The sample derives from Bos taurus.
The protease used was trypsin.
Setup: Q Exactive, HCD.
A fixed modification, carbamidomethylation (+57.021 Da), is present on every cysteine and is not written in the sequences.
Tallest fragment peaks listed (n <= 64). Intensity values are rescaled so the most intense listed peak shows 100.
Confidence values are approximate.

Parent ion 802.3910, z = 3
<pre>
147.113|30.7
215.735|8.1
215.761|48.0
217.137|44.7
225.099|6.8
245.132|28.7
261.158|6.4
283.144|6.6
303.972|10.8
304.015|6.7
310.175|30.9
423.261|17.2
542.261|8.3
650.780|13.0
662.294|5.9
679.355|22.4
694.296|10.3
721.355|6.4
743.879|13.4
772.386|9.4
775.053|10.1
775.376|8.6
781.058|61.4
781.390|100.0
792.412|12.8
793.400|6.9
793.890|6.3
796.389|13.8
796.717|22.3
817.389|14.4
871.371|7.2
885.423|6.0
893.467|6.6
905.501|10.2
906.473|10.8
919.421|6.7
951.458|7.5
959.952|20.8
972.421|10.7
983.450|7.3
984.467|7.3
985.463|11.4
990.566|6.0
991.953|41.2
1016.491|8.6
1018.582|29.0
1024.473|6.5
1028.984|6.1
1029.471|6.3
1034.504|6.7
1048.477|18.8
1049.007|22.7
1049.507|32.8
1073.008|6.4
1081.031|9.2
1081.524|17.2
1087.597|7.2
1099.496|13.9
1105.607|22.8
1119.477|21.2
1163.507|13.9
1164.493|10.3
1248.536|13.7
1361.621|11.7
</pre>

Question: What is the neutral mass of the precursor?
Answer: 2404.151 Da, the result of (m/z minus 1.00728) times 3.

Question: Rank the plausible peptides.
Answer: MIIYRDLISHDEM(ox)FSDIYK (prob. 99%)

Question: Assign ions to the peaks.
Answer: 147.113 -> y1; 217.137 -> a2; 225.099 -> int(SH); 245.132 -> b2; 310.175 -> y2; 423.261 -> y3; 650.780 -> y10 2+; 662.294 -> y11-CH4SO 2+; 679.355 -> b11 2+; 694.296 -> y11 2+; 743.879 -> b12 2+; 772.386 -> y6; 775.376 -> b6-NH3; 781.058 -> precursor-CH4SO 3+; 781.390 -> precursor-CH4SO 3+ 13C; 792.412 -> b6; 796.389 -> precursor-H2O 3+; 796.717 -> precursor-NH3 3+; 817.389 -> b13 2+; 905.501 -> b7; 919.421 -> y7; 983.450 -> b16-NH3 2+; 984.467 -> y8-CH4SO; 991.953 -> b16 2+; 1018.582 -> b8; 1024.473 -> y16 2+; 1048.477 -> y8; 1081.031 -> y17 2+; 1081.524 -> y17 2+ 13C; 1087.597 -> b9-H2O; 1099.496 -> y9-CH4SO; 1105.607 -> b9; 1163.507 -> y9
Another precursor seems to contribute: MLLEFTDTSYEEK (2+), giving 871.371 -> y7; 972.421 -> y8; 1248.536 -> y10; 1361.621 -> y11